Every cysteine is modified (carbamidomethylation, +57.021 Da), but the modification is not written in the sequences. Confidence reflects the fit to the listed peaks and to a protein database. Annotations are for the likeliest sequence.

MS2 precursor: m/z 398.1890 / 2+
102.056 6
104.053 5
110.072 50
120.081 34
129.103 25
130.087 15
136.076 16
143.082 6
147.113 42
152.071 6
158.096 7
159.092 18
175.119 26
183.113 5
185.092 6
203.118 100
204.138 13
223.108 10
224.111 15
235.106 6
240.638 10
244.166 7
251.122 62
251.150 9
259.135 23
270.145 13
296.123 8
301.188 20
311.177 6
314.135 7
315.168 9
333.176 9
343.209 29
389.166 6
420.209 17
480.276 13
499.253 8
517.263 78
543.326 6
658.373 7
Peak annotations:
y1 +K: 147.113
y3 +EG: 333.176
y4 +S: 420.209
y5 +P: 517.263
y5(2+): 259.135
y1-18: 129.103
y1-17: 130.087
y3-18: 315.168
y5-18: 499.253
a2: 251.122
int PS: 185.092
int PSE-18: 296.123
int PSE: 314.135
E immonium: 102.056
M immonium: 104.053
F immonium: 120.081
Putative IDs:
1. FMPSEGK [0.99]
Modifications: none; Chemical formula: C35H54N8O11S; Calculated monoisotopic mass: 794.3633 Da; Precursor mass error: +0.2 ppm; Intensity explained: 47%; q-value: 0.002; Precursor neutral mass: 794.363 Da; Peptide ends: one end was not made by the enzyme; Residues the ladder does not order: F1-M2, E5-G6

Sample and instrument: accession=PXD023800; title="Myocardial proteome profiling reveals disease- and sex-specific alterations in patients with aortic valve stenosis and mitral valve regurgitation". Sample from Homo sapiens. Enzymatic digestion was performed using trypsin. Method used for fragmentation: HCD.